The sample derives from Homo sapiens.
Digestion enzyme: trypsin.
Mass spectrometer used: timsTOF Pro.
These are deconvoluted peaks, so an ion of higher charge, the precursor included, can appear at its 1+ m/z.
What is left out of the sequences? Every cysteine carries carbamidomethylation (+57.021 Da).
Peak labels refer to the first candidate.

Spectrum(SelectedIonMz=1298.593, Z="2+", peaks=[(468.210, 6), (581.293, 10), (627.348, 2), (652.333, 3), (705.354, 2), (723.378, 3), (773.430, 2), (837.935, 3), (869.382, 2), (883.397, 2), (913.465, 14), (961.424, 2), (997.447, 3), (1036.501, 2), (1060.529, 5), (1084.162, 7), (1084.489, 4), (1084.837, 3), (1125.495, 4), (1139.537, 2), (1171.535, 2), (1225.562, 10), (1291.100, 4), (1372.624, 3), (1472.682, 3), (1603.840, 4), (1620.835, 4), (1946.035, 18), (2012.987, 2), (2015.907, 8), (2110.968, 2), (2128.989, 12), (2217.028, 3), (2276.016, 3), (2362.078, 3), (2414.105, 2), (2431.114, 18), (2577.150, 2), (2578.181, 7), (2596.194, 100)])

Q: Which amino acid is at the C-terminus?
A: Phenylalanine, symbol F.

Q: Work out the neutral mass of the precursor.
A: Neutral mass = 2 × (m/z − 1.00728) = 2595.171 Da.

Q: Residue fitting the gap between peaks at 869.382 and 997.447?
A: The residue mass of glutamine (Q) is 128.059, which matches the gap of 128.065.

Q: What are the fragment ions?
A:
m/z 468.210: y5+
m/z 581.293: y6+ +L
m/z 652.333: y7+ +A
m/z 723.378: y8+ +A
m/z 883.397: y9+ +C
m/z 1125.495: y11+ +QN
m/z 2362.078: y21+
m/z 869.382: b7+
m/z 997.447: b8+ +Q
m/z 1225.562: b10+ +DL
m/z 1372.624: b11+ +F
m/z 2015.907: b17+
m/z 2128.989: b18+ +L
m/z 2431.114: b22+
m/z 705.354: y8-H2O+
m/z 2110.968: b18-H2O+
m/z 1171.535: b21-H2O++
m/z 2414.105: b22-NH3+
m/z 2596.194: precursor+

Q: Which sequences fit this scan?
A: FSTFDRDQDLFVQNCAALSSGAF
Conf.: 0.99